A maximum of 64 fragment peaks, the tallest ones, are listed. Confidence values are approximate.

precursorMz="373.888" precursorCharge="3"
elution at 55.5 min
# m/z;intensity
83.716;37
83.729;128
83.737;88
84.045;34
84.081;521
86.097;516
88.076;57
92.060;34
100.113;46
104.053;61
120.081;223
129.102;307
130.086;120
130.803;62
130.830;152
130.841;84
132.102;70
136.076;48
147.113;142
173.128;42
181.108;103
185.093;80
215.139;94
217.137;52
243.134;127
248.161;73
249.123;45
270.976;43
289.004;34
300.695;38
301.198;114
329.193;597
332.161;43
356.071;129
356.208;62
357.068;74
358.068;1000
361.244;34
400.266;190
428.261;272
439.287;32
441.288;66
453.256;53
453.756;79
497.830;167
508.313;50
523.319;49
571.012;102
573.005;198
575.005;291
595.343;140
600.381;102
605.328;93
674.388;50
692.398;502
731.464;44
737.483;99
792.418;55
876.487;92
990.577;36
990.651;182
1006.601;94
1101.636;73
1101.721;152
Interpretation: RTAVPSFLTK
Est. probability: 99%
PTMs: none | Molecular formula: C51H86N14O14 | Theoretical neutral mass: 1118.6448 Da | Share of listed intensity explained: 44% | Cleavages seen: 7 of 9 | Protein match: UAP56-interacting factor (FYTTD1, Q96QD9) | Protein's organism: Homo sapiens | Neutral mass: 1118.642 Da | Residues the ladder does not order: R1-A3
Ion assignments: 329.193 [b3]; 84.081 [K-NH3 immonium]; 86.097 [L/I immonium]; 692.398 [y6]; 129.102 [y1-H2O]; 428.261 [b4]; 120.081 [F immonium]; 400.266 [a4]; 147.113 [y1]; 595.343 [y5]; 130.086 [y1-NH3]; 301.198 [a3]; 248.161 [y2]; 508.313 [y4]; 674.388 [y6-H2O]; 332.161 [int. PSF]; 361.244 [y3]

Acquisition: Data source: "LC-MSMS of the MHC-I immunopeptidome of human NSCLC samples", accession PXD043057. Taxon: Homo sapiens. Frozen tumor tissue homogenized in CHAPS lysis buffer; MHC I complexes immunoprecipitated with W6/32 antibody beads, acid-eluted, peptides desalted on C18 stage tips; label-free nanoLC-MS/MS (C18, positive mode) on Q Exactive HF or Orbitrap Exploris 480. Recorded for this sample: material: lung tumor tissue; clinical group: non-small cell lung carcinoma; extract: MHC class I immunoprecipitation (W6/32), eluted peptides. Protease digestion: not performed.